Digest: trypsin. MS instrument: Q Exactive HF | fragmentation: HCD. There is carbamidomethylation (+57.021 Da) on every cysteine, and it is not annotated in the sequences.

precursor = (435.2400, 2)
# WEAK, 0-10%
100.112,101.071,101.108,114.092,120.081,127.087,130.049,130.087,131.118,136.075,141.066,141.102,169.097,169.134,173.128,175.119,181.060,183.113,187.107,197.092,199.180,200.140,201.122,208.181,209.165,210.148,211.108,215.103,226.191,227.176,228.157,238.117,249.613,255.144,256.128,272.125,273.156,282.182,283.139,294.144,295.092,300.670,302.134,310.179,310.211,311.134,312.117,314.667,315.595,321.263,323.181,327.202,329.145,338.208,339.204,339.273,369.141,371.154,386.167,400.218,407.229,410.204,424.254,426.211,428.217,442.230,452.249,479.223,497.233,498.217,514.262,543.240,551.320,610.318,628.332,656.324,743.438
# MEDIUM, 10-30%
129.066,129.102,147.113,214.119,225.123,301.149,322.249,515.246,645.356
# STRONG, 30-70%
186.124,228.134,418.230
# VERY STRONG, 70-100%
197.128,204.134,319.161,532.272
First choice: [-17.0265]-QIINVDGK, very strong, 99%
Modifications: cyclisation to pyroglutamate on the N-terminus
Bond coverage: 6 of 7
Measured neutral mass: 868.465 Da
Peak assignments:
147.113	y1+
204.134	y2+
319.161	y3+
418.230	y4+
532.272	y5+
645.356	y6+
323.181	y6++
225.123	b2+
338.208	b3+
452.249	b4+
551.320	b5+
129.102	y1-H2O+
130.087	y1-NH3+
186.124	y2-H2O+
187.107	y2-NH3+
301.149	y3-H2O+
302.134	y3-NH3+
400.218	y4-H2O+
514.262	y5-H2O+
515.246	y5-NH3+
628.332	y6-NH3+
314.667	y6-NH3++
197.128	a2+
310.211	a3+
424.254	a4+
199.180	int. II-CO
200.140	int. IN-CO
214.119	int. NV
215.103	int. VD
227.176	int. II
228.134	int. IN
272.125	int. VDG
327.202	int. INV
329.145	int. NVD
386.167	int. NVDG
442.230	int. INVD
101.071	Imm-Q
101.108	Imm-K